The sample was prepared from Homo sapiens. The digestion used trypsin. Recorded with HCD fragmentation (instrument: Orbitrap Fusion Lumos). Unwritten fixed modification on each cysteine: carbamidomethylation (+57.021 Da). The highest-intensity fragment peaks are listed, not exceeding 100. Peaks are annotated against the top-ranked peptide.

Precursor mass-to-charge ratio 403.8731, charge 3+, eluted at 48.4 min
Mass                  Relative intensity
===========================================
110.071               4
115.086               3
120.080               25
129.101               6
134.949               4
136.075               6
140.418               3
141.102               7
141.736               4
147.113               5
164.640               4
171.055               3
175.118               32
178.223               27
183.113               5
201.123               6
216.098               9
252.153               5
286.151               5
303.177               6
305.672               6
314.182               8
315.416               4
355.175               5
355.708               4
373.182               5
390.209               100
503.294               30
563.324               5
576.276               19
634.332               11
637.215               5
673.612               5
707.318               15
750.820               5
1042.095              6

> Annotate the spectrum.
175.118 → y1
303.177 → y2
390.209 → y3
503.294 → y4
252.153 → y4++
634.332 → y5
314.182 → b2
576.276 → b4
707.318 → b5
286.151 → y2-NH3
373.182 → y3-NH3
183.113 → int. IS-H2O
201.123 → int. IS
216.098 → int. SQ
120.080 → immonium F

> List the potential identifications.
- K[GG]AFDMISQR (prob. 0.99)